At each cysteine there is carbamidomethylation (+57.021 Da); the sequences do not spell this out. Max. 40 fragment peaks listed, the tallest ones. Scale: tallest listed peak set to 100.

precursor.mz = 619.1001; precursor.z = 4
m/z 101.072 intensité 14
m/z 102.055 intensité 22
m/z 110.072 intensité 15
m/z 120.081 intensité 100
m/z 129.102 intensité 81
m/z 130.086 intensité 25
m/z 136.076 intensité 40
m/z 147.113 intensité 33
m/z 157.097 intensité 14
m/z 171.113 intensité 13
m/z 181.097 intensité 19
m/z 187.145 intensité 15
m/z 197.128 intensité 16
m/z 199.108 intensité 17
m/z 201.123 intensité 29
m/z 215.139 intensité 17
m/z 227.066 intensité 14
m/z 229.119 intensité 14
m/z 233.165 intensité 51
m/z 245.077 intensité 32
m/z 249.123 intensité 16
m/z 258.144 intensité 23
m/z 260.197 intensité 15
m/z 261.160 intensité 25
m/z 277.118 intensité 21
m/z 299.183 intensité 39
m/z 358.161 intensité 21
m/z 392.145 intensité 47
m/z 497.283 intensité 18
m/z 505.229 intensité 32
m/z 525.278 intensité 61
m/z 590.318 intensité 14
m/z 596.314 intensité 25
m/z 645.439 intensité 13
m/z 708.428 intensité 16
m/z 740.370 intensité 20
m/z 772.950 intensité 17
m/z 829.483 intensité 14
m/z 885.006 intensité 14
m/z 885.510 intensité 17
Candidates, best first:
- IFEDIPTLEDLAETLKKEKLK (prob. 0.90)
Mods: none
Formula: C113H189N25O36
Species: Homo sapiens
What each peak is:
imm. F: 120.081
y1-H2O: 129.102
a2: 233.165
int(FED): 392.145
y1: 147.113
b4: 505.229
y1-NH3: 130.086
b2: 261.160
imm. E: 102.055
int(EDI): 358.161
y13(2+): 772.950
y12(2+): 708.428
y2: 260.197
y14(2+): 829.483

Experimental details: The specimen is from Homo sapiens. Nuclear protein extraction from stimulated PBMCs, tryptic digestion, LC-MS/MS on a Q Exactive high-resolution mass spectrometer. Experimental condition: material: peripheral blood mononuclear cells; treatment: inflammatory stimulation; extract: nuclear proteins; method: Q Exactive LC-MS/MS. Proteins were cut into peptides with trypsin. How were the ions fragmented? By HCD.